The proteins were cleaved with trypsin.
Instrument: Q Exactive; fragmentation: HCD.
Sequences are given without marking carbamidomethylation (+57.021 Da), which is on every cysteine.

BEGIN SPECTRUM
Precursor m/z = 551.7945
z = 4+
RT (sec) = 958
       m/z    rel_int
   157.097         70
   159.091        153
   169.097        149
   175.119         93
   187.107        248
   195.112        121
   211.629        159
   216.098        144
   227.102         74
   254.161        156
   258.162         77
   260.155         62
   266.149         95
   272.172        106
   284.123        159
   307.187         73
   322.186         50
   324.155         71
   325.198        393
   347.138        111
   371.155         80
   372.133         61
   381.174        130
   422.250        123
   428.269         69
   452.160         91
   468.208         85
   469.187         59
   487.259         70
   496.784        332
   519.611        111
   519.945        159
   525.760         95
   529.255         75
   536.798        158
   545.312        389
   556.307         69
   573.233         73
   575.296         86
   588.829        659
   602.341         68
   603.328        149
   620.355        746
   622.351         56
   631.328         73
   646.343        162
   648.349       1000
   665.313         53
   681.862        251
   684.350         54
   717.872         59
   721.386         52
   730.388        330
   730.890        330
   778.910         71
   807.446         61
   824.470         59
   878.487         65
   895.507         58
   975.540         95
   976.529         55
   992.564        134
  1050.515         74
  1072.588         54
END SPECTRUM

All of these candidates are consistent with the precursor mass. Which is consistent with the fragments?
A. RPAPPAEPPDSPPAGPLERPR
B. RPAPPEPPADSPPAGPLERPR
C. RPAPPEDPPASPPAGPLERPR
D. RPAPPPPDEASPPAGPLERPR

It's B: RPAPPEPPADSPPAGPLERPR.

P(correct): 99%
Marked peaks: 169.097 (internal PA), 175.119 (y1), 195.112 (internal PP), 211.629 (b4++), 227.102 (internal PE), 254.161 (b2), 260.155 (b5++), 266.149 (internal PAP), 272.172 (y2), 284.123 (internal PAD), 307.187 (b3-H2O), 324.155 (internal PPE), 325.198 (b3), 371.155 (internal PADS), 381.174 (internal PPAD), 422.250 (b4), 428.269 (y3), 468.208 (internal PPADS), 487.259 (y14+++), 496.784 (y9++), 519.611 (y15+++), 519.945 (y15+++ isotope), 536.798 (y10-NH3++), 545.312 (y10++), 588.829 (y11++), 620.355 (a6), 631.328 (b6-NH3), 646.343 (y12++), 648.349 (b6), 681.862 (y13++), 721.386 (y14-H2O++), 730.388 (y14++), 730.890 (y14++ isotope), 778.910 (y15++), 807.446 (y7-NH3), 824.470 (y7), 878.487 (y8-NH3), 895.507 (y8), 975.540 (y9-NH3), 992.564 (y9), 1072.588 (y10-NH3)